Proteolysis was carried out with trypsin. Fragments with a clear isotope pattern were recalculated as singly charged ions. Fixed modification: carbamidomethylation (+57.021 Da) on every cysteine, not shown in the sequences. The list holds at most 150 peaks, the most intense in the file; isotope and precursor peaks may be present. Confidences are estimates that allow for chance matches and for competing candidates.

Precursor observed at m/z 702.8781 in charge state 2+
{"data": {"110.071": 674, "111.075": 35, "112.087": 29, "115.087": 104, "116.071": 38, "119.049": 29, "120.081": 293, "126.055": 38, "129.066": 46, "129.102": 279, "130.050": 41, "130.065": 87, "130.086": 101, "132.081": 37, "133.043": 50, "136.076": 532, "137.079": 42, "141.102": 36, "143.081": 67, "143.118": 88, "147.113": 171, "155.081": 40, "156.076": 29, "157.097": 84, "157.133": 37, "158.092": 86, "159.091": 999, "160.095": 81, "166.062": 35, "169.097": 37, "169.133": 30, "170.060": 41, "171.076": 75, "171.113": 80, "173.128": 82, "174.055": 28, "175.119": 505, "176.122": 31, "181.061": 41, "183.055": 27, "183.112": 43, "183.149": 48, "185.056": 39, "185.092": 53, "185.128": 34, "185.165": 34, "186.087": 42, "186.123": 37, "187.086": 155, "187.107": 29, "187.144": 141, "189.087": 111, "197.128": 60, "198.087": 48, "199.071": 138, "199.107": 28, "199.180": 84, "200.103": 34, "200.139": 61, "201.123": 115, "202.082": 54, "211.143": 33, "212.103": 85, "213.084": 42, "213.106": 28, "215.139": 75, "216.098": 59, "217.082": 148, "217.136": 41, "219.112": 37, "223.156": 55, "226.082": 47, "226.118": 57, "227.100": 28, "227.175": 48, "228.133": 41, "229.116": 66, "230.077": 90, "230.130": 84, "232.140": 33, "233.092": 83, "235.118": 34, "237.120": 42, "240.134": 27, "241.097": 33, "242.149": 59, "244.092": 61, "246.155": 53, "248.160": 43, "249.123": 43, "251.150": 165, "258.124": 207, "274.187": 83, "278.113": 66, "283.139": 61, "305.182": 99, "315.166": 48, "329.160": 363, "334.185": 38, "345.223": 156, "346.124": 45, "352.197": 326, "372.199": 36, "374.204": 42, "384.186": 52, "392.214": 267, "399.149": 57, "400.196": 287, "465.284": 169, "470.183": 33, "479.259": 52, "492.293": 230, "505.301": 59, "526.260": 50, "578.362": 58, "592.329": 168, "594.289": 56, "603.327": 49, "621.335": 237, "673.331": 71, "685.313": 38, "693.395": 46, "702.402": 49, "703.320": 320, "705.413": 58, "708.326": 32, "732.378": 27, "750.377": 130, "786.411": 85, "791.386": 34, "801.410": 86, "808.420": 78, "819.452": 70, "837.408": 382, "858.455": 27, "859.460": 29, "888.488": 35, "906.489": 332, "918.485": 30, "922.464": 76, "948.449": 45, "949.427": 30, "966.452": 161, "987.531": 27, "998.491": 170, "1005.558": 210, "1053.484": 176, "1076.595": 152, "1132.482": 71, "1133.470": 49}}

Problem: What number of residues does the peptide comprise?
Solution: 14 amino acid residues.

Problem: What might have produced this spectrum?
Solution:
1. AAWAVSNLSISGTK (very strong)

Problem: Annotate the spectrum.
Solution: 115.09 a2; 129.10 y1-H2O; 130.09 y1-NH3; 143.08 b2; 147.11 y1; 159.09 immonium W; 160.10 immonium W M+1; 248.16 y2; 305.18 y3; 315.17 internal SNL; 329.16 b3; 374.20 y4-H2O; 392.21 y4; 400.20 b4; 505.30 y5; 592.33 y6; 705.41 y7; 819.45 y8; 906.49 y9; 1005.56 y10; 1076.60 y11

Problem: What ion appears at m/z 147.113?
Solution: The peak at m/z 147.113 is y1: the last residue (K), charge 1+.

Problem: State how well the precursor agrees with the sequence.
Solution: The expected m/z is 702.8777, making the error +0.5 ppm.

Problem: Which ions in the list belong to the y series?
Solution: y1, y2, y3, y4, y5, y6, y7, y8, y9, y10 and y11.

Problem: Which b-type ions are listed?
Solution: b2, b3 and b4.